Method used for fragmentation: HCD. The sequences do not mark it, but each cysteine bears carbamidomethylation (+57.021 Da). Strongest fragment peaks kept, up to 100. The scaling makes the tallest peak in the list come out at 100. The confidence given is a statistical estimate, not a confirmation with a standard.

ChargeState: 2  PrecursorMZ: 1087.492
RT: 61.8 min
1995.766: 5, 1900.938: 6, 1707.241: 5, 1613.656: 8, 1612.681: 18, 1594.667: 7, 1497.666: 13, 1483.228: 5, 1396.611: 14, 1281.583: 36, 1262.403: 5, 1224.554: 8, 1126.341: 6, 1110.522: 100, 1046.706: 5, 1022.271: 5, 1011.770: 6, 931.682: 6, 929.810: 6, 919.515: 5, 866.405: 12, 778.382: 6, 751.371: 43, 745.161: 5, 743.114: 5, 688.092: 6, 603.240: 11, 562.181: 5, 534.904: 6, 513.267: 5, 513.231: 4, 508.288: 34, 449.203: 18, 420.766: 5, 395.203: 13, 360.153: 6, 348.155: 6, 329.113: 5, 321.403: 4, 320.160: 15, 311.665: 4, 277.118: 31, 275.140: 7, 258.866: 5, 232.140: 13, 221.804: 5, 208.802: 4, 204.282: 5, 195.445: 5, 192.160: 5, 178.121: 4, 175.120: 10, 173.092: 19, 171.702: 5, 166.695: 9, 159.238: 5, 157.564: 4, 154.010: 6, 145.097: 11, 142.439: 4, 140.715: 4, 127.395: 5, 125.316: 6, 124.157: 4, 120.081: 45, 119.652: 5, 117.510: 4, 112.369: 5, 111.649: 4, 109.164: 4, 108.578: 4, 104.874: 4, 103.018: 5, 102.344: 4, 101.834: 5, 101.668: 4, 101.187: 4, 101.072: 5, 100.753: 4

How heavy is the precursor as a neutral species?
2172.969 Da, where the mass equals 2 times (m/z − 1.00728).

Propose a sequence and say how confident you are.
TAFELDTDGNPFDQDIYGR, probability 99%

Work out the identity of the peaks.
  175.120 y1
  232.140 y2
  395.203 y3
  508.288 y4
  751.371 y6
  866.405 y7
  1110.522 y9
  1224.554 y10
  1281.583 y11
  1396.611 y12
  1497.666 y13
  1612.681 y14
  173.092 b2
  320.160 b3
  449.203 b4
  1594.667 y14-H2O
  145.097 a2
  277.118 int FE
  348.155 int AFE
  360.153 int PFD
  603.240 int PFDQD
  101.072 immonium Q
  120.081 immonium F

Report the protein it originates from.
Serpin H1 (SERPINH1, P50454), residues 355 to 373.